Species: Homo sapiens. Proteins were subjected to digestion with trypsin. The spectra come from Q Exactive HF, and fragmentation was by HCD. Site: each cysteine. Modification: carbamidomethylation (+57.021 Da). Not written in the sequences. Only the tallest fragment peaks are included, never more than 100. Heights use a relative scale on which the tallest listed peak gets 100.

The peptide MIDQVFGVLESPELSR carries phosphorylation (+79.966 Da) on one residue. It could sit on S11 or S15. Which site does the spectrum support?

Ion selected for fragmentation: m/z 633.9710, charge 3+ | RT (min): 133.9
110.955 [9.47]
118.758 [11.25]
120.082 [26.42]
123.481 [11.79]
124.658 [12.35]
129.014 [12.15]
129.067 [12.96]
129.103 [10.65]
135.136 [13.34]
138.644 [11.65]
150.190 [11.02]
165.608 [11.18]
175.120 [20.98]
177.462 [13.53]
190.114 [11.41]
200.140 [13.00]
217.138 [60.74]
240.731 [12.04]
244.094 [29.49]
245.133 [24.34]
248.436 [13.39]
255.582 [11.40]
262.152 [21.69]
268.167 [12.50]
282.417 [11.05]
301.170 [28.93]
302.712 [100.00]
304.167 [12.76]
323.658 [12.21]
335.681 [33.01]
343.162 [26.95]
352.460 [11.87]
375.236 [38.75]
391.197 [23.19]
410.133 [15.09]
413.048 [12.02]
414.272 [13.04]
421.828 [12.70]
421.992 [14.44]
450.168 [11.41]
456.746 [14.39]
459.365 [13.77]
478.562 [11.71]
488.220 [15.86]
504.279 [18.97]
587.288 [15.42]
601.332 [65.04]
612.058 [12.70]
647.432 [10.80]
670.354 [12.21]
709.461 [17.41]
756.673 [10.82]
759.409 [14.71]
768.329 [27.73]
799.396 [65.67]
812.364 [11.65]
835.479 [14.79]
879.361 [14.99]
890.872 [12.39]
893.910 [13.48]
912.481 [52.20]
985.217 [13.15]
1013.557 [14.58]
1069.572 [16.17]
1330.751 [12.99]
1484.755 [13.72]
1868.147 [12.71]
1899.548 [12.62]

The modification lies on S11, hence MIDQVFGVLES[Phospho]PELSR. Checked against y5 2+ at 301.170, y3 at 375.236 and y5 at 601.332: S11 fits, no fit for S15.

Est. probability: 99%
Annotation:
* 120.08 = immonium F
* 175.12 = y1
* 217.14 = a2
* 244.09 = internal DQ
* 245.13 = b2
* 262.15 = y2
* 301.17 = y5 2+
* 304.17 = internal VFG
* 335.68 = y6-H3PO4 2+
* 343.16 = internal DQV
* 375.24 = y3
* 410.13 = internal LES[Phospho]
* 456.75 = y8-H3PO4 2+
* 488.22 = b4
* 504.28 = y4
* 587.29 = b5
* 601.33 = y5
* 670.35 = y6-H3PO4
* 768.33 = y6
* 799.40 = y7-H3PO4
* 879.36 = y7-H2O
* 912.48 = y8-H3PO4